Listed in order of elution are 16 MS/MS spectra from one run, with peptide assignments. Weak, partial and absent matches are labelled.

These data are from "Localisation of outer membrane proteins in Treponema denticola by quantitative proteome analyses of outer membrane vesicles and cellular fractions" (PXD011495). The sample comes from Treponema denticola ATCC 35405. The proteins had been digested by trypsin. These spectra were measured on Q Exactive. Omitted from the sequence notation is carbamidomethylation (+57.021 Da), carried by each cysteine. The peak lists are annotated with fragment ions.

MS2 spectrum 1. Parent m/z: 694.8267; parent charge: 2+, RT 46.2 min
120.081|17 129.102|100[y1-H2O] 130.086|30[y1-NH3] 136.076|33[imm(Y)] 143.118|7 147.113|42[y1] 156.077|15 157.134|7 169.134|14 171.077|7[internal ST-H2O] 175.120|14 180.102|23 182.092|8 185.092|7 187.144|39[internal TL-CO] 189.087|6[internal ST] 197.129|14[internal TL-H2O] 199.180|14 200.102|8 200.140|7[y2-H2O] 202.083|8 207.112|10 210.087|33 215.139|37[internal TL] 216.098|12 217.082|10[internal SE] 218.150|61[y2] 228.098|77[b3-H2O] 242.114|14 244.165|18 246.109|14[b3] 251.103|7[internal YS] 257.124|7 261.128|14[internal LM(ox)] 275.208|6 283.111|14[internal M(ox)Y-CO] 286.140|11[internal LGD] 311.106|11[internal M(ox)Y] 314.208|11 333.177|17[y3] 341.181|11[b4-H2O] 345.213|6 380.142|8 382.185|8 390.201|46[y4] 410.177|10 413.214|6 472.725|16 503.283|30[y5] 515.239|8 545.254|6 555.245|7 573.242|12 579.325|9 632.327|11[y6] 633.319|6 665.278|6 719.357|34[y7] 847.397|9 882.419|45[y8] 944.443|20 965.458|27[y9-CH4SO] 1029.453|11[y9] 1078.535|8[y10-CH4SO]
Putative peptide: GSTLM(ox)YSELGDAK picked at isotope +1
ID confidence: 0.99

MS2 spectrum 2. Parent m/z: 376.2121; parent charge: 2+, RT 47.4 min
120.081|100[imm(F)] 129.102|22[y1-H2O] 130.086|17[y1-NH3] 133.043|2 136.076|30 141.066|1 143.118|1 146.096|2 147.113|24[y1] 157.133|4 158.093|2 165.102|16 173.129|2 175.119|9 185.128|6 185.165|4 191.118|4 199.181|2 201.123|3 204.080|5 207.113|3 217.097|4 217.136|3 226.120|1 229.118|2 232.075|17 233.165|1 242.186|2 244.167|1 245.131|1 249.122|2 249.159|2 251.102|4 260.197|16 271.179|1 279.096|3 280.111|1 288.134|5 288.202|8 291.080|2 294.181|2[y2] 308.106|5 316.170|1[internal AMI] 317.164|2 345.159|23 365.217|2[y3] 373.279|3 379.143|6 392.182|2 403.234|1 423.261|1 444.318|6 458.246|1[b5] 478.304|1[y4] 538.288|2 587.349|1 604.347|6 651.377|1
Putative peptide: AAMIAFK
ID confidence: 0.45

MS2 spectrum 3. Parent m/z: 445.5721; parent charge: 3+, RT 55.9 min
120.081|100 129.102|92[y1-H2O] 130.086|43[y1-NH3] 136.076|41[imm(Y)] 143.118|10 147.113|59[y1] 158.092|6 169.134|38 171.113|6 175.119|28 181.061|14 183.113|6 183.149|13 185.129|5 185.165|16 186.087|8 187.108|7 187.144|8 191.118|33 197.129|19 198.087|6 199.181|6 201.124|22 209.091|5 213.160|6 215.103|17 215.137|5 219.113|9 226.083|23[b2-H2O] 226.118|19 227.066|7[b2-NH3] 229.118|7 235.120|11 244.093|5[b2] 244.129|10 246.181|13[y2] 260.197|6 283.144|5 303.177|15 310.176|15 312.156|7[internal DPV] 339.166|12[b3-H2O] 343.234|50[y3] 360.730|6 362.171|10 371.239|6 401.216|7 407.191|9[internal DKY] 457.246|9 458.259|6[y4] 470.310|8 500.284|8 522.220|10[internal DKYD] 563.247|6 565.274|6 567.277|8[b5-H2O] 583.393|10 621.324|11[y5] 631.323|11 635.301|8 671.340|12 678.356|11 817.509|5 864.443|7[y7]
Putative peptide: QDILDKYDPVK picked at isotope +1
ID confidence: 0.99

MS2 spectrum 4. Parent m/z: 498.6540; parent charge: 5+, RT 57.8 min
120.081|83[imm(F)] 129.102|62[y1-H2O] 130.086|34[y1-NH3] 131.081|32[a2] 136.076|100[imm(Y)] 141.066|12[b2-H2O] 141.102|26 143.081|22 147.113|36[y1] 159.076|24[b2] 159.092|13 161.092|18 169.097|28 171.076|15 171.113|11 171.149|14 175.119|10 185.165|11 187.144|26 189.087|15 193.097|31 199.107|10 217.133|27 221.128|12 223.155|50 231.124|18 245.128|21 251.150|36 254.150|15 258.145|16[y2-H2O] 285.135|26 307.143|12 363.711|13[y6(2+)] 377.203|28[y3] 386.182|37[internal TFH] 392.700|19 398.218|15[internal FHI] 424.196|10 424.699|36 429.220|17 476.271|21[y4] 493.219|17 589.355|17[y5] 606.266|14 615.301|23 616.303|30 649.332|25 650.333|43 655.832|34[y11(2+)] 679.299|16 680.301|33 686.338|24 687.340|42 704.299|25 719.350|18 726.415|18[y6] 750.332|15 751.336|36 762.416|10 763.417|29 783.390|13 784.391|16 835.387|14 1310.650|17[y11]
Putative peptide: GTSTLGYTFHIPEDDKHIVTEK picked at isotope +1
ID confidence: 0.90

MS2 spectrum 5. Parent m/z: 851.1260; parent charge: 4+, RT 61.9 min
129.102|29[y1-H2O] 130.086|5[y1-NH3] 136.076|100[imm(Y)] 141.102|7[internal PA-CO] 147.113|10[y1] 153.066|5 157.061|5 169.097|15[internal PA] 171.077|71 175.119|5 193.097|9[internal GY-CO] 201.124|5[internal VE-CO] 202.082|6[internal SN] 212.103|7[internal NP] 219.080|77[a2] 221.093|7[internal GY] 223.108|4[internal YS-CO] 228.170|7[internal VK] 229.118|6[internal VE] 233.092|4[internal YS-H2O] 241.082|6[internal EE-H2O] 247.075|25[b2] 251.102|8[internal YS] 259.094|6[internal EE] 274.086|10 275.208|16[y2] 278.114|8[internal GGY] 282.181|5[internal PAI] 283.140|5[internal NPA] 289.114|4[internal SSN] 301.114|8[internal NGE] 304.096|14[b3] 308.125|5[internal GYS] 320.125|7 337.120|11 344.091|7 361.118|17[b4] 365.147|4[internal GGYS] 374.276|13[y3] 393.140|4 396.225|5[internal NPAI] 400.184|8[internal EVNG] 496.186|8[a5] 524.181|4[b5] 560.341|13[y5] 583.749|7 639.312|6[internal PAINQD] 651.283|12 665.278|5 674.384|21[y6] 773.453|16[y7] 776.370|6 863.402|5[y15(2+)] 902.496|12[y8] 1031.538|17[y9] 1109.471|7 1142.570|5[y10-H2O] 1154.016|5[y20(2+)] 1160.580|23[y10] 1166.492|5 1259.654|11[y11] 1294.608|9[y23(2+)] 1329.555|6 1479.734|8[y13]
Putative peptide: DMGGYSSNPAINQDHSMDGYVEEEVNGEVKK picked at isotope +2
ID confidence: 0.98

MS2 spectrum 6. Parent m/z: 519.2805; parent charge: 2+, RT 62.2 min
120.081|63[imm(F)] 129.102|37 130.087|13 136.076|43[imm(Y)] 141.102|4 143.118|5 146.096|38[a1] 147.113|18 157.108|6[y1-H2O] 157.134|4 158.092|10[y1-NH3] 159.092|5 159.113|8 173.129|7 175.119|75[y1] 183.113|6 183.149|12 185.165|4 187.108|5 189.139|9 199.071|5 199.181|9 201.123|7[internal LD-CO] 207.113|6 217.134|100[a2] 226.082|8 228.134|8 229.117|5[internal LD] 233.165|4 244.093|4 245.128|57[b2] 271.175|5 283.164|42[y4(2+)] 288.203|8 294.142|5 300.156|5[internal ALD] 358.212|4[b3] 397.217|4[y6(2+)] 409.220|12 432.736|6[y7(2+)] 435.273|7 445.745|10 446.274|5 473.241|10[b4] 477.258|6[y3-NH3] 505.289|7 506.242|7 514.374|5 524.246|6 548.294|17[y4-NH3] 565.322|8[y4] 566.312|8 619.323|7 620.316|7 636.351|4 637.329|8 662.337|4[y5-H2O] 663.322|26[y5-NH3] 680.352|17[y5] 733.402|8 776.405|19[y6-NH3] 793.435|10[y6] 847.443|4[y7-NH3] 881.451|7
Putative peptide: (+26)-FALDAYRR
ID confidence: 0.85

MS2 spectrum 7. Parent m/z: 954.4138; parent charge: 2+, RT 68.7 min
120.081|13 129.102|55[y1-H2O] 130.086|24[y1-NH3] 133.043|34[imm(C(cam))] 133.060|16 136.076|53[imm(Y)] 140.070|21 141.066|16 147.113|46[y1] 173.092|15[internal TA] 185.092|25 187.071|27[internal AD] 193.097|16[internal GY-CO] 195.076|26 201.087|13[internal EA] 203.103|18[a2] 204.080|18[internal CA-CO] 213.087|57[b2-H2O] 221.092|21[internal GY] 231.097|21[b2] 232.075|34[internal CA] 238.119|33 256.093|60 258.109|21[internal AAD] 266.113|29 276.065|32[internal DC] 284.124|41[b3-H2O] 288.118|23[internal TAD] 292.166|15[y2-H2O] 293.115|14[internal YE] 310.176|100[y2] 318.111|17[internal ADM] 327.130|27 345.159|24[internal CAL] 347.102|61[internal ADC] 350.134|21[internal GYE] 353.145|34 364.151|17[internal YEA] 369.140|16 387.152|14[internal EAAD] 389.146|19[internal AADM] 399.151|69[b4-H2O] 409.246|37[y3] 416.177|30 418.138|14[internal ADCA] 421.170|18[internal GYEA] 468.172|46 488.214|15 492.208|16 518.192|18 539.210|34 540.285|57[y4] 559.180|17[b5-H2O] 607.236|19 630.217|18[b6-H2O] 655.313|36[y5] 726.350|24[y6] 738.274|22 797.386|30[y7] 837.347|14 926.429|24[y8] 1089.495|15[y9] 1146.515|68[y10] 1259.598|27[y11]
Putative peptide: ETADCALGYEAADMVYK picked at isotope +1
ID confidence: 0.99

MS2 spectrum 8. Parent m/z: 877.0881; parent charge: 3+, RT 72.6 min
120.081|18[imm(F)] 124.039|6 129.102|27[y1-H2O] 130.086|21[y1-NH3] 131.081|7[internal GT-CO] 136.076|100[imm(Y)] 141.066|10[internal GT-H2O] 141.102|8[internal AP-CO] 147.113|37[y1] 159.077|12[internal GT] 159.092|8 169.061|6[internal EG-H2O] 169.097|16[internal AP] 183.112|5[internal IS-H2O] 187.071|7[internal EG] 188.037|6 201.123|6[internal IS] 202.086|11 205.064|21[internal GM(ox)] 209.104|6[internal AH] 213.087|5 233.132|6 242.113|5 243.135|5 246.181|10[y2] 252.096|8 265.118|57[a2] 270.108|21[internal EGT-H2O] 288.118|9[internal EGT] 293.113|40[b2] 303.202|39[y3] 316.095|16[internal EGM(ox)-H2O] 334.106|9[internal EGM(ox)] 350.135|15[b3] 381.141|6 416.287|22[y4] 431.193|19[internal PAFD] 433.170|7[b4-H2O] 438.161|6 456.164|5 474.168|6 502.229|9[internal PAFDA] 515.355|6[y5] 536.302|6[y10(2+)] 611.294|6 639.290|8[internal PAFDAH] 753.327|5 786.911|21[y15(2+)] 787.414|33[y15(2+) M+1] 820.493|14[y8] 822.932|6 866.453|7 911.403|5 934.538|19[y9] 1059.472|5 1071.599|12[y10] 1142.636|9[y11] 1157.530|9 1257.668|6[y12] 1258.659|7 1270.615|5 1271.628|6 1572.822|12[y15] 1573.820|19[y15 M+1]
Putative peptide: YEGTEGM(ox)ISAPAFDAHNGTFVIGVK picked at isotope +2
ID confidence: 0.99

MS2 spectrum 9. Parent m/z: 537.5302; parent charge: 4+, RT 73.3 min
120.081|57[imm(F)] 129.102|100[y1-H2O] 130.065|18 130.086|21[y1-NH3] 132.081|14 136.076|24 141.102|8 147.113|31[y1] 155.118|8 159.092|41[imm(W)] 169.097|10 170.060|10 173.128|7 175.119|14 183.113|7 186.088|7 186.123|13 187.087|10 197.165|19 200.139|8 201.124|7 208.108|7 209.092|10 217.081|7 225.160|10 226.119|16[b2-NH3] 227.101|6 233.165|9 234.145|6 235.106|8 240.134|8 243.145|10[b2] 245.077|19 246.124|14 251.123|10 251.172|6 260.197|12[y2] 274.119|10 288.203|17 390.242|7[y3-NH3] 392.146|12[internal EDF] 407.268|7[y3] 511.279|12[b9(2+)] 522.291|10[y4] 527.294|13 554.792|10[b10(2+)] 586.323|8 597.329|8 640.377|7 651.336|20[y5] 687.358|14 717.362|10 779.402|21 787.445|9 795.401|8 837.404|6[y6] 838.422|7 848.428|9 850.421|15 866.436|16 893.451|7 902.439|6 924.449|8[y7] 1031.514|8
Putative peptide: KNPEARPIDSISWEDFIK picked at isotope +2
ID confidence: 0.99

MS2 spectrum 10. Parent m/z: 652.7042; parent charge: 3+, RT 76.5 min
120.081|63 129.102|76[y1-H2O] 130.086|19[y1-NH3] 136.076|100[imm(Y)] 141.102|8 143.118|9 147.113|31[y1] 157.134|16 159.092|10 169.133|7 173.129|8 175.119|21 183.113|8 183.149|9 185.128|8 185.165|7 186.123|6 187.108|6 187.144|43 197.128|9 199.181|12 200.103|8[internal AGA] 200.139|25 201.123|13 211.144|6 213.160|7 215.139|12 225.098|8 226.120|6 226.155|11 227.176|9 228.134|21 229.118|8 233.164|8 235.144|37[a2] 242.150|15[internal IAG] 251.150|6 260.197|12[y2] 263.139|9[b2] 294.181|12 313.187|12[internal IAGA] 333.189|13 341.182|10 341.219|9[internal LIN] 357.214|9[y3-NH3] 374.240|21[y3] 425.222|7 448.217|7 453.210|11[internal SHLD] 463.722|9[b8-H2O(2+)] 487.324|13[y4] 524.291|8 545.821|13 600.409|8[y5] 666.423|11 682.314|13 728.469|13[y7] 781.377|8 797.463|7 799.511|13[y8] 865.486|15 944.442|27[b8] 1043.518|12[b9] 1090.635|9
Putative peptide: VYTQSHLDVIAGALINIK picked at isotope +1
ID confidence: 0.99

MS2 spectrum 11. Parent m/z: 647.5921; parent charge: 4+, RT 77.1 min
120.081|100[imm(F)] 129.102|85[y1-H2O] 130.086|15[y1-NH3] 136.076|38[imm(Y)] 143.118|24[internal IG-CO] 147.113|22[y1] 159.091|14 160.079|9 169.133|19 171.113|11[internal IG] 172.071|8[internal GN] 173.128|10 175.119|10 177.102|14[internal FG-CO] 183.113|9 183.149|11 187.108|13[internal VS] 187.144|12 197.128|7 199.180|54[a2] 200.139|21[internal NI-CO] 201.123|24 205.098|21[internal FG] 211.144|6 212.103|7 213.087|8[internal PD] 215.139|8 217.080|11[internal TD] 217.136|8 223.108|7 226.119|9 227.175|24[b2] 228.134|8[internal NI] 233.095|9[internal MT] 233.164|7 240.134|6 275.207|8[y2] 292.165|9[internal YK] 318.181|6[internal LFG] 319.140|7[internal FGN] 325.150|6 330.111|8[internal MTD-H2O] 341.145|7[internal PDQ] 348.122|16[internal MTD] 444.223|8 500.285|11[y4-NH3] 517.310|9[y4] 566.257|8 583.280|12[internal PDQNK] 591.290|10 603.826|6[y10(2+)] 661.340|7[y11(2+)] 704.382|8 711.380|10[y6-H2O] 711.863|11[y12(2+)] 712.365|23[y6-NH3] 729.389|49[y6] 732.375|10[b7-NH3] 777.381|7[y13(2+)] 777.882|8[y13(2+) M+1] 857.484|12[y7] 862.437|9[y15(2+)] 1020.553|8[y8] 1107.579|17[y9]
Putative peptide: LLFGFGNIGIMTDVSYKPDQNKK picked at isotope +2
ID confidence: 0.98

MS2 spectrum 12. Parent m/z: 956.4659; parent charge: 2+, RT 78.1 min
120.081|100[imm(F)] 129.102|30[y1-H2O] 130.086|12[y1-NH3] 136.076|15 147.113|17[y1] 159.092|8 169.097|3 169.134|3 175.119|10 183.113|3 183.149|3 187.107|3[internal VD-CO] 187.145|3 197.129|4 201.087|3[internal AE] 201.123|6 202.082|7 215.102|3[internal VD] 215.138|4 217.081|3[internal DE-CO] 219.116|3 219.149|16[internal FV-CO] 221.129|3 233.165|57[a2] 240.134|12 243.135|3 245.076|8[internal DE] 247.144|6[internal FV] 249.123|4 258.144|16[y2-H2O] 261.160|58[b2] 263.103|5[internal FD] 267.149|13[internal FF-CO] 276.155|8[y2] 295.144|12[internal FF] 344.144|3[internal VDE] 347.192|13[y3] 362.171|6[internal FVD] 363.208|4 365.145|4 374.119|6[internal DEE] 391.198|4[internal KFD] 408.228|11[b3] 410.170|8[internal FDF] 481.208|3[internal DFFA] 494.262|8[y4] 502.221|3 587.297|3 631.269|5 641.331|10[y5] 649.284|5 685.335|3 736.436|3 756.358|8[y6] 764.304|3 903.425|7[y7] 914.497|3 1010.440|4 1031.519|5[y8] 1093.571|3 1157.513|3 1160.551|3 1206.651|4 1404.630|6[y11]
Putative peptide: LFFVDEEKFDFFAEK picked at isotope +1
ID confidence: 0.99

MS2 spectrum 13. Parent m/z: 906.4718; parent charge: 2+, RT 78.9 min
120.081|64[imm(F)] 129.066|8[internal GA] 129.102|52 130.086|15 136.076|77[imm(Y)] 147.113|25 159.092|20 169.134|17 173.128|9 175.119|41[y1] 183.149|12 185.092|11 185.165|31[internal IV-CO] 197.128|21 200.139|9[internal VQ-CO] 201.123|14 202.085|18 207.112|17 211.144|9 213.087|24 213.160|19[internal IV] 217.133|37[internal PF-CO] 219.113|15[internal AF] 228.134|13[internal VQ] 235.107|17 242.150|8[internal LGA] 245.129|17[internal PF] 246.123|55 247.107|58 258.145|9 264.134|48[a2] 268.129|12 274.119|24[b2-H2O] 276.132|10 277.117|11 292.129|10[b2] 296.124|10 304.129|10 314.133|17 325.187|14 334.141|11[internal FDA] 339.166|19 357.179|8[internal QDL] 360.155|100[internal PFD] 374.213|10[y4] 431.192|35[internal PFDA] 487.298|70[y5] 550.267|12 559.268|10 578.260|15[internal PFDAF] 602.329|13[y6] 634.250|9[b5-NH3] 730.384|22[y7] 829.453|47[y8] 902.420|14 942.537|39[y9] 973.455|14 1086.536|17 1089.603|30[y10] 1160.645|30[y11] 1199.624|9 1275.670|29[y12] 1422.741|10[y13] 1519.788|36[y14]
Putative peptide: QYPFDAFIVQDLGAAR picked at isotope +1
ID confidence: 0.90

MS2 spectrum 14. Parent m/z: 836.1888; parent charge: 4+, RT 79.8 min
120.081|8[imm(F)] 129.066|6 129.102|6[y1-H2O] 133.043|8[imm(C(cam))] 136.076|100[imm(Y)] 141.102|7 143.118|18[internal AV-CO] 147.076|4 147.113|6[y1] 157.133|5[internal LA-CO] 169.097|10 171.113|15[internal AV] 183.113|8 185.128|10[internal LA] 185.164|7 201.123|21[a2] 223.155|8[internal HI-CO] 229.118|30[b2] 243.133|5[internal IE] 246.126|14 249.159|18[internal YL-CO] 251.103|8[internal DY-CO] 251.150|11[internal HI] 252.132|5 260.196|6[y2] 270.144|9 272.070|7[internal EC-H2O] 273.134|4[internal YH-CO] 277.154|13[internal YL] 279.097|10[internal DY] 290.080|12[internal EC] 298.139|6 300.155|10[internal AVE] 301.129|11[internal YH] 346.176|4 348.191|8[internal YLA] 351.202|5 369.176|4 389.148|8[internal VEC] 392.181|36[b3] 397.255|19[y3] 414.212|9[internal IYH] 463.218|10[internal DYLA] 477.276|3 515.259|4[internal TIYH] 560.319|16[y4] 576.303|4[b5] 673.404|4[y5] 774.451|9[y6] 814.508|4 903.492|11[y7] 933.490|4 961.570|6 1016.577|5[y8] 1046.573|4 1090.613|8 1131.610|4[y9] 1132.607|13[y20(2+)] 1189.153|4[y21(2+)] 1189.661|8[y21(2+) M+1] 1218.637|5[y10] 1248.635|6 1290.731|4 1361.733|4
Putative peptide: LDYLAVECIGFFRPGTLGLSDIETIYHIK picked at isotope +1
ID confidence: 0.99

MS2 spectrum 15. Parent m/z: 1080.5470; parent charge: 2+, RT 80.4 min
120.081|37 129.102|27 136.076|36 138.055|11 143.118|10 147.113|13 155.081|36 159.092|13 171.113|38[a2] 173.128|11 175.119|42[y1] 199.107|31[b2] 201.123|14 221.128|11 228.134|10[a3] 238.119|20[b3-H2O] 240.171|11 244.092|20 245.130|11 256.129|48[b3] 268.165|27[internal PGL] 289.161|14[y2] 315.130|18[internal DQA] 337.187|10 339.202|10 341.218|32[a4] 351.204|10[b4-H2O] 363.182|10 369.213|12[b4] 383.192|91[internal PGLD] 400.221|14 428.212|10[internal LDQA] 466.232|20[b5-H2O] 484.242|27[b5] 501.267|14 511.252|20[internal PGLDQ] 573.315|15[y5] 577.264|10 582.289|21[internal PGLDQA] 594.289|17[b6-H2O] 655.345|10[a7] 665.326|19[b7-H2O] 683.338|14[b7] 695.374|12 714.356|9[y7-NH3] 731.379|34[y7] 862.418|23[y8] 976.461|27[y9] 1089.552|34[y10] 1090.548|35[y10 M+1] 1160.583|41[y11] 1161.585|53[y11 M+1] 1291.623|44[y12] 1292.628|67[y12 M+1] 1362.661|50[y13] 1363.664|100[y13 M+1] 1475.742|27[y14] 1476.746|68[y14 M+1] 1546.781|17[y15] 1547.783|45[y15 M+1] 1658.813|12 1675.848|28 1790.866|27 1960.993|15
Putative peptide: TPGLDQALAMALNMGTGNINR picked at isotope +2
ID confidence: 0.99

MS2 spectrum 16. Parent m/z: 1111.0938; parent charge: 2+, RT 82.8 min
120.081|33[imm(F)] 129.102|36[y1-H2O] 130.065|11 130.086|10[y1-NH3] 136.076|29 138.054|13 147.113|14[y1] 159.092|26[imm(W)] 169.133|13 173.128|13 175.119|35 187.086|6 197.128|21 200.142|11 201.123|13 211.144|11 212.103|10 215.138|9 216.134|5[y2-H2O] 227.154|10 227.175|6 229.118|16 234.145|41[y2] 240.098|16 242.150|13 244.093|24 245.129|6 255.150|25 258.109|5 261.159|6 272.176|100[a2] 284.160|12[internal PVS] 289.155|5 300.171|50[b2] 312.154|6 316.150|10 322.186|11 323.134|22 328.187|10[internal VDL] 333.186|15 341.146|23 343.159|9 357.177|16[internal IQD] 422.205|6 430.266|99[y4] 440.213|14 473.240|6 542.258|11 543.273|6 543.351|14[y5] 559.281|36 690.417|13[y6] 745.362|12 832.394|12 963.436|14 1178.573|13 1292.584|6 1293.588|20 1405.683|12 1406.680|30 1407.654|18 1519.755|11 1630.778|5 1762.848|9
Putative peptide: WIIQDTESMVDLVFLPVSK picked at isotope +1
ID confidence: 0.85